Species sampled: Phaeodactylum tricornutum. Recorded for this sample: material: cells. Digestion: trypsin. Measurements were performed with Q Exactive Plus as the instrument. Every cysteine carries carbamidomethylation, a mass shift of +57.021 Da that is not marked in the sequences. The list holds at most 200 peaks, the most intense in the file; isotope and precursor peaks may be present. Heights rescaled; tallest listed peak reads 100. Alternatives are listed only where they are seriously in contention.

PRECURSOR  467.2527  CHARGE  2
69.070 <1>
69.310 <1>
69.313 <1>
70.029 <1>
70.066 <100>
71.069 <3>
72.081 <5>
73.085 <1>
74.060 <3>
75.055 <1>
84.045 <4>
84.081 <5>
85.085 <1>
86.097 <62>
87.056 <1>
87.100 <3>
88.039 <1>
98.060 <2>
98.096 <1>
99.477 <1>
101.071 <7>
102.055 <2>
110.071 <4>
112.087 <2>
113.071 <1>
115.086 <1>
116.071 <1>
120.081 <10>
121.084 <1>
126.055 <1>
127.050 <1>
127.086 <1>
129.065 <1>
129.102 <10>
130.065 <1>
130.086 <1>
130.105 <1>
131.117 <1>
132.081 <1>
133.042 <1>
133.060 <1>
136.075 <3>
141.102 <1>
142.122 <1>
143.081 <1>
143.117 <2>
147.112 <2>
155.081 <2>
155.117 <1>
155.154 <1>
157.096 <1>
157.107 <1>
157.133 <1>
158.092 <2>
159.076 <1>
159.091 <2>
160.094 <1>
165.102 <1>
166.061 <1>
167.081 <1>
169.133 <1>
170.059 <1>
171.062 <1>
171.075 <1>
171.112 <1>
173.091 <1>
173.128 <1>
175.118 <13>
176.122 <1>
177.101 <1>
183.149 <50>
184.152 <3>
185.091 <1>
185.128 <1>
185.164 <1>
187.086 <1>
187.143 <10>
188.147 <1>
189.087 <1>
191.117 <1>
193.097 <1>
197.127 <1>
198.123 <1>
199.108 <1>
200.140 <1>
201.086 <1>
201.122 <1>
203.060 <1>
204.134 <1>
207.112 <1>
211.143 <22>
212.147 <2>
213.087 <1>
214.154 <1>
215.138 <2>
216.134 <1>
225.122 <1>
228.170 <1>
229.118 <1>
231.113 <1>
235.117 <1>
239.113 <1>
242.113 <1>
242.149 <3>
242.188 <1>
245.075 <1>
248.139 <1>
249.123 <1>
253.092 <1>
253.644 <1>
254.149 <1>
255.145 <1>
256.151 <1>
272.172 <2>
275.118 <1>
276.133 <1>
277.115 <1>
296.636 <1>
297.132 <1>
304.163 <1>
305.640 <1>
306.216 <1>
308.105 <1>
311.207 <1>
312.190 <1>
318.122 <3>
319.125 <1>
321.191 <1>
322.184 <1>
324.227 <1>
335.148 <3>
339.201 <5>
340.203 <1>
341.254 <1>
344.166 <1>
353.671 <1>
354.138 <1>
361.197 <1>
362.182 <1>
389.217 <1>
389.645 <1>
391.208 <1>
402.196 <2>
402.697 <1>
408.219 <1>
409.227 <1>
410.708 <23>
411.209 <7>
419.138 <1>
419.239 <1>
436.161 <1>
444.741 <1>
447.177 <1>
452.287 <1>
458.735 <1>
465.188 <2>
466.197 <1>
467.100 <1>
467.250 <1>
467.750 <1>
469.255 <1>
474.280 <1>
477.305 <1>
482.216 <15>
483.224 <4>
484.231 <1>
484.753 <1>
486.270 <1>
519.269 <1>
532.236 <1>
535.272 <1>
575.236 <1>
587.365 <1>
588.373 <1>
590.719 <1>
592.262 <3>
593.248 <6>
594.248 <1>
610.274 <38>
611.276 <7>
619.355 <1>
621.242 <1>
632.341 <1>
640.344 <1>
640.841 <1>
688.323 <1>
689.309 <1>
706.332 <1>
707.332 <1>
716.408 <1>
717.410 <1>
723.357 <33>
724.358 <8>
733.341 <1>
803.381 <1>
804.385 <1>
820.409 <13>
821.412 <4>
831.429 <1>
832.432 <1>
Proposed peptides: {"LPLQFCR": "secure, 99%"}
Modified residues: only the fixed ones | Molecular formula: C42H68N12O10S | Species: Phaeodactylum tricornutum | Measured neutral mass: 932.491 Da
Interpreted peaks: 175.118 = y1; 335.148 = y2; 482.216 = y3; 610.274 = y4; 305.640 = y4²⁺; 723.357 = y5; 362.182 = y5²⁺; 820.409 = y6; 410.708 = y6²⁺; 211.143 = b2; 324.227 = b3; 452.287 = b4; 157.107 = y1-H2O; 158.092 = y1-NH3; 318.122 = y2-NH3; 465.188 = y3-NH3; 592.262 = y4-H2O; 593.248 = y4-NH3; 706.332 = y5-NH3; 353.671 = y5-NH3²⁺; 803.381 = y6-NH3; 402.196 = y6-NH3²⁺; 306.216 = b3-H2O; 183.149 = a2; 458.735 = prec-NH3²⁺; 467.250 = prec²⁺; 214.154 = int. LQ-CO; 242.149 = int. LQ; 248.139 = int. QF-CO; 276.133 = int. QF; 308.105 = int. FC; 339.201 = int. PLQ; 389.217 = int. LQF; 436.161 = int. QFC; 486.270 = int. PLQF; 70.066 = P immonium; 84.045 = Q-NH3 immonium; 86.097 = L/I immonium; 101.071 = Q immonium; 112.087 = R-NH3 immonium; 120.081 = F immonium; 133.042 = C(cam) immonium; 71.069 = P immonium isotope; 87.100 = L/I immonium isotope; 121.084 = F immonium isotope; 176.122 = y1 isotope; 184.152 = a2 isotope; 212.147 = b2 isotope; 319.125 = y2-NH3 isotope; 340.203 = int. PLQ isotope; 402.697 = y6-NH3²⁺ isotope; 411.209 = y6²⁺ isotope; 467.750 = prec²⁺ isotope; 483.224 = y3 isotope; 484.231 = y3 2nd isotope; 594.248 = y4-NH3 isotope; 611.276 = y4 isotope; 707.332 = y5-NH3 isotope; 724.358 = y5 isotope; 804.385 = y6-NH3 isotope; 821.412 = y6 isotope